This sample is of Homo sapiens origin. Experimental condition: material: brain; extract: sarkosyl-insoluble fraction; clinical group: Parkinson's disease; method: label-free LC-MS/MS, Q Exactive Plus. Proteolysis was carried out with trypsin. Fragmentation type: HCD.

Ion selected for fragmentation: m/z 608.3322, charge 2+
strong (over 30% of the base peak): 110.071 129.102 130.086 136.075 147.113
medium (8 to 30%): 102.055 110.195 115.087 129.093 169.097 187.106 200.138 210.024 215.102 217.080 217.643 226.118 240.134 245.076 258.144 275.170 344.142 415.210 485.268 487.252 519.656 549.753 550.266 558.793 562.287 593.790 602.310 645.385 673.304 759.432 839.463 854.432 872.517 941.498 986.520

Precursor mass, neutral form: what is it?
Mass (neutral) 1214.650 Da, computed as (m/z − 1.00728) × 2.

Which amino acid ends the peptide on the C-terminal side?
K, lysine.

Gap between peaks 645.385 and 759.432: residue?
The observed gap, 114.047, agrees with the residue mass of asparagine (N), 114.043.

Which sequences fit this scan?
VDELNKEIQK
ID confidence: 0.99

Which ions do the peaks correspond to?
- 129.10: y1-H2O
- 147.11: y1
- 130.09: y1-NH3
- 258.14: y2-NH3
- 102.06: E immonium
- 215.10: b2
- 187.11: a2
- 872.52: y7
- 759.43: y6
- 275.17: y2
- 558.79: y9(2+)
- 941.50: b8
- 344.14: b3
- 485.27: int ELNK
- 645.39: y5

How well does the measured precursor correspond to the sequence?
m/z (calc) = 608.3326; error = -0.7 ppm.

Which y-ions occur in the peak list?
y1, y2, y5, y6, y7 and y9.

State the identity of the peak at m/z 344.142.
m/z 344.142 is b3: the first 3 residues (VDE), charge 1+.

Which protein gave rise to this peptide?
Formin-binding protein 1 (FNBP1, Q96RU3), residues 418 to 427.